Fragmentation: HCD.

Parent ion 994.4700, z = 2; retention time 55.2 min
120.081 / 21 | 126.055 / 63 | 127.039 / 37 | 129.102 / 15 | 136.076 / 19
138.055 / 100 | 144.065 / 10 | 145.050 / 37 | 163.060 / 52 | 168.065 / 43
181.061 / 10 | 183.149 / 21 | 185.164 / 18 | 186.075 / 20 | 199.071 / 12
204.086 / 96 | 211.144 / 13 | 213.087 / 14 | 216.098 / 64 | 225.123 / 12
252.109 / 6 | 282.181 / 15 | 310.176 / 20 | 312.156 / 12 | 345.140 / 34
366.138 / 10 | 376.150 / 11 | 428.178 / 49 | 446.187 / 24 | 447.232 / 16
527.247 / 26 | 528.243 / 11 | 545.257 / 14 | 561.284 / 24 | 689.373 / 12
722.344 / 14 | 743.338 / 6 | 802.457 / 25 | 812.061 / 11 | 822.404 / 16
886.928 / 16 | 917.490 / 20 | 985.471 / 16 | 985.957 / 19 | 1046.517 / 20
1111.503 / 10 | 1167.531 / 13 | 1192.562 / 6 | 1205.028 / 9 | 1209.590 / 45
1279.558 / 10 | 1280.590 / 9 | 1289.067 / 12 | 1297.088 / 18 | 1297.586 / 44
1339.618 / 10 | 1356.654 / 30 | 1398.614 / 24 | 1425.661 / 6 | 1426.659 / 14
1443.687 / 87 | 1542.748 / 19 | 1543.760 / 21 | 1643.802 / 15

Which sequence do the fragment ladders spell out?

Neutral precursor mass: 1986.925 Da, from m/z 994.4700 at charge 2+.

Starting from water plus a proton (19.018), the y series reads from the C-terminus:
y2 310.176: +291.158 = a gap that fits K + Y (order open)
y3 447.232: +137.056 = H
y4 561.284: +114.052 = N
y5 689.373: +128.089 = K
y6 802.457: +113.084 = L/I
y7 917.490: +115.033 = D
y8 1046.517: +129.027 = E
y9 1209.590: +163.073 = Y
y10 1356.654: +147.064 = F
y11 1443.687: +87.033 = S
y12 1542.748: +99.061 = V
y13 1643.802: +101.054 = T
Final y -> MH+: 344.13 = a gap, not read here

b-ion series, N-terminus onward, starting at 1.007 (a proton):
b2 216.098: +215.091 = a gap that fits N + T, or Q + S (order open)
b3 345.140: +129.042 = E
b4 446.187: +101.047 = T
b5 545.257: +99.070 = V

Combined: {215.091}ETVSFYEDLKNH{291.158}. These steps give only the mass of each gap. Mass does not tell L from I, so L stands for either.

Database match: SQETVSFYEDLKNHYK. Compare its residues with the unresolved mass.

215.091 = SQ (calculated 215.091)
291.158 = YK (calculated 291.158)
Whole peptide: calculated 1986.932 Da, measured 1986.925.

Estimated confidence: 0.99
Peaks accounted for: imm F (120.081) | y1-H2O (129.102) | imm Y (136.076) | b2-NH3 (199.071) | b2 (216.098) | int NH (252.109) | y2 (310.176) | b3 (345.140) | b4-H2O (428.178) | b4 (446.187) | y3 (447.232) | b5-H2O (527.247) | b5 (545.257) | y4 (561.284) | y5 (689.373) | y11²⁺ (722.344) | y6 (802.457) | y13²⁺ (822.404) | y14²⁺ (886.928) | y7 (917.490) | prec-H2O²⁺ (985.471) | prec-NH3²⁺ (985.957) | y8 (1046.517) | y9-NH3 (1192.562) | y9 (1209.590) | y10-NH3 (1339.618) | y10 (1356.654) | y11-H2O (1425.661) | y11-NH3 (1426.659) | y11 (1443.687) | y12 (1542.748) | y12 13C (1543.760) | y13 (1643.802)